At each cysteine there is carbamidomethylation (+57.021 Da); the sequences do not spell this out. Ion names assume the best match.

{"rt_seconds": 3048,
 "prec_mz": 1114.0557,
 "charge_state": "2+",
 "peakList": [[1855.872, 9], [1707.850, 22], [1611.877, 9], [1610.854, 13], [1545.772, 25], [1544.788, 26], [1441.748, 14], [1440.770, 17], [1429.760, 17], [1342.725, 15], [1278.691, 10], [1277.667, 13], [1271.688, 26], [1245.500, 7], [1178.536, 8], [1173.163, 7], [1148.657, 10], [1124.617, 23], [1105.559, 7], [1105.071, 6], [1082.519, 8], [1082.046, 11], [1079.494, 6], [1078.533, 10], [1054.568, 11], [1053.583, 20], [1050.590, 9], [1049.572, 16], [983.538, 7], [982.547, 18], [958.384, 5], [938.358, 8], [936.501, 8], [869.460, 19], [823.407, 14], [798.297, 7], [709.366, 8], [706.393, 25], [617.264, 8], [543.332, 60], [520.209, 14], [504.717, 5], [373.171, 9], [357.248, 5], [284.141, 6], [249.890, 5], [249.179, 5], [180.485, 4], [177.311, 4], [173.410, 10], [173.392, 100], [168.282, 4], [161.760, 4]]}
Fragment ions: {"709.366": "y6", "823.407": "y7", "936.501": "y8", "1049.572": "y9", "1148.657": "y10", "1277.667": "y11", "1440.770": "y12", "1610.854": "y14", "1078.533": "y19^2", "617.264": "b6", "1178.536": "b11", "1707.850": "y15-H2O", "1105.071": "precursor-H2O^2", "1105.559": "precursor-NH3^2"}
Putative IDs: {"APEGFDGLYEVLLNAQTYAR": "90%"}
Mods: none
Elemental formula: C101H151N25O32
Monoisotopic mass: 2226.0957 Da
Precursor error: +0.5 ppm
Matched intensity: 21%
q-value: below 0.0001
Source protein: Putative peptidase (FEAC_01050, A0A0D8FXW7)
Protein positions: 254-273
Species: Ferrimicrobium acidiphilum
Residues the ladder does not order: P2-D6, G7-L8, A15-R20

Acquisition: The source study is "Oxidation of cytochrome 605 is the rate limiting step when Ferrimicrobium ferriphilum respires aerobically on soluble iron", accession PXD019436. In terms of species, the sample is from Ferrimicrobium acidiphilum DSM 19497. Experimental condition: run type: fraction series; strain: DSM 19497; material: cells; fraction: basic reverse phase fraction 03. The sample was digested using trypsin. Fragmentation was carried out by HCD, with Orbitrap Fusion as the instrument.